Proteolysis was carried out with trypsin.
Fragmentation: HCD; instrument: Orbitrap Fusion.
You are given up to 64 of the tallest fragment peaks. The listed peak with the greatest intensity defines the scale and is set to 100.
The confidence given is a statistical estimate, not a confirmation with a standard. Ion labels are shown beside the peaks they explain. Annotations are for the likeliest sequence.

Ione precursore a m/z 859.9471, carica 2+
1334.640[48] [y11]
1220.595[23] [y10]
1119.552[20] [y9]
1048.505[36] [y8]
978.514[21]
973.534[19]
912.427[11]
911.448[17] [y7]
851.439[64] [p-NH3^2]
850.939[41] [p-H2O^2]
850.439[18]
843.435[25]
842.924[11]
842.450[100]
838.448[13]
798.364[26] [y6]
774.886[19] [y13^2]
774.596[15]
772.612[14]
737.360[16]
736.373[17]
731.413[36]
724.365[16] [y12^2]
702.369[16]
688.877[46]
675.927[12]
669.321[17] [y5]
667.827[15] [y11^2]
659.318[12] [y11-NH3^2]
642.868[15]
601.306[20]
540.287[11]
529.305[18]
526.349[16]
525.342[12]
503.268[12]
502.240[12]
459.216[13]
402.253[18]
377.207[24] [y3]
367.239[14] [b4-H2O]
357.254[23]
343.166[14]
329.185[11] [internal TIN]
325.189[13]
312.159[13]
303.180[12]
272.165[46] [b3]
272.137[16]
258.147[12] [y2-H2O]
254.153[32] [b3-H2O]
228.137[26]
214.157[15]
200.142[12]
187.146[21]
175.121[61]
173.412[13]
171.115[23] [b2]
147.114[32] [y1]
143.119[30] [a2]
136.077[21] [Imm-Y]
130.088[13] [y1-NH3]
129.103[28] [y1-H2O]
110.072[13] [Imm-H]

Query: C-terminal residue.
K, lysine.

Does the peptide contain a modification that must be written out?
The answer is no.

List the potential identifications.
GITINTAHIEYETEK, very high, 99%

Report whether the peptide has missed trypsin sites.
No missed sites.

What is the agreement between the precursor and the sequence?
Calculated m/z: 859.9334; error: +15.9 ppm.

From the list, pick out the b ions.
b2 and b3.

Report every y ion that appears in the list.
y1, y3, y5, y6, y7, y8, y9, y10, y11, y12 and y13.